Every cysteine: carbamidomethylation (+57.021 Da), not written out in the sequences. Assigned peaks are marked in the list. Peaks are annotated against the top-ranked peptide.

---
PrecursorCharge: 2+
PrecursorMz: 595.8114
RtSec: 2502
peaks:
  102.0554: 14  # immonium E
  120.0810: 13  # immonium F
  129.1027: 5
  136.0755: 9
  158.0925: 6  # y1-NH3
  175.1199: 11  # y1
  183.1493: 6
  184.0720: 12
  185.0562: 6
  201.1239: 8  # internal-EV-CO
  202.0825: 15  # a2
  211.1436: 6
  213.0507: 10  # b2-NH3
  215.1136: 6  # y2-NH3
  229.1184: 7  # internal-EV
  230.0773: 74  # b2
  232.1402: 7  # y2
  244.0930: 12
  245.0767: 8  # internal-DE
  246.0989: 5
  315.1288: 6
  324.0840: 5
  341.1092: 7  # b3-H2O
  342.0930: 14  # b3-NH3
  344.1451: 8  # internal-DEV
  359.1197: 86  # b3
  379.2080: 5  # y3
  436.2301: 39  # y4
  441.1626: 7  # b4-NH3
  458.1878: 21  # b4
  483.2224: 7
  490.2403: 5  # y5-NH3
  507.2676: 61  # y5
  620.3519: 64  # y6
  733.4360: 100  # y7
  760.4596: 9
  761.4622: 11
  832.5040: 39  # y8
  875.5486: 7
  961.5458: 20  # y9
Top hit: NDEVLLAGFGR (99%)
Modified residues: none
Formula: C52H83N15O17
Calculated mass: 1189.6091 Da
Precursor error: -0.7 ppm
Explained intensity: 86%
Cleavages seen: 9 of 10
Protein: Small ribosomal subunit protein uS12A (RPS23A, P0CX29)
Species: Saccharomyces cerevisiae
Specificity: one end was not made by the enzyme

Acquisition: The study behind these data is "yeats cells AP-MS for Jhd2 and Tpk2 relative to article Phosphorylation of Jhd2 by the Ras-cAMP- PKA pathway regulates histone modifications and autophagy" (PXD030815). Sample from Saccharomyces cerevisiae. The sample: material: affinity-purified protein complexes from cell lysate; medium: YPD rich medium; time: grown to OD600 1.0; extract: anti-FLAG or IgG bead affinity purification, on-bead trypsin digest. The digest was prepared with trypsin. Mass spectrometer: Q Exactive HF. Fragmentation method: HCD.